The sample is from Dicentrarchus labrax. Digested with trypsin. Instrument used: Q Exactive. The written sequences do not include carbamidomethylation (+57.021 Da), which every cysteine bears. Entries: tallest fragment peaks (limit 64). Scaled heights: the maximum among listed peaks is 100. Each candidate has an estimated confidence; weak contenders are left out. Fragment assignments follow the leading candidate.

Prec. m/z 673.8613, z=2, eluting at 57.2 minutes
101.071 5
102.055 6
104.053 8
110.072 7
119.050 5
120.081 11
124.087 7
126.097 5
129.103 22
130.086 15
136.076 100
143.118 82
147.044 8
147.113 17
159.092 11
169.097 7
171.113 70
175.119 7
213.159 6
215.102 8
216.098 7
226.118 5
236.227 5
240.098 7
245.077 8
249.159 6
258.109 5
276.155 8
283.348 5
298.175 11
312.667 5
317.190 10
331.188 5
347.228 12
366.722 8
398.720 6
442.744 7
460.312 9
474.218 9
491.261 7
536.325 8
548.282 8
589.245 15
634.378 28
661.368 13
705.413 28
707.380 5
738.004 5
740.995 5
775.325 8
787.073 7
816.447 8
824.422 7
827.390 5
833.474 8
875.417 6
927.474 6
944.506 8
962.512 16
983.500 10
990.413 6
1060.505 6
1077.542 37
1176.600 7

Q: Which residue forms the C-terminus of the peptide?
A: Lysine (K)

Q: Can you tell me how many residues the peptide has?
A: 13 residues.

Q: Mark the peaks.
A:
m/z 147.11: y1
m/z 347.23: y3
m/z 460.31: y4
m/z 634.38: y6
m/z 705.41: y7
m/z 833.47: y8
m/z 962.51: y9
m/z 1077.54: y10
m/z 1176.60: y11
m/z 171.11: b2
m/z 129.10: y1-H2O
m/z 130.09: y1-NH3
m/z 816.45: y8-NH3
m/z 944.51: y9-H2O
m/z 1060.51: y10-NH3
m/z 143.12: a2
m/z 215.10: int VD
m/z 240.10: int EQ-H2O
m/z 245.08: int DE
m/z 258.11: int EQ
m/z 101.07: immonium Q
m/z 102.06: immonium E

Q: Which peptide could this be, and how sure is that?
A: AVVDEQASSLSLK
Certainty: 0.99

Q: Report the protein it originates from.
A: Protein phosphatase 1 regulatory subunit 21 (ppp1r21, A0A8C4EMT4), residues 31 to 43.

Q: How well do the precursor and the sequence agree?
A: The calculated m/z is 673.8617, so the error is -0.6 ppm.

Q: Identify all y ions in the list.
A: y1, y3, y4, y6, y7, y8, y9, y10 and y11.

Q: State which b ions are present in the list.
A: b2.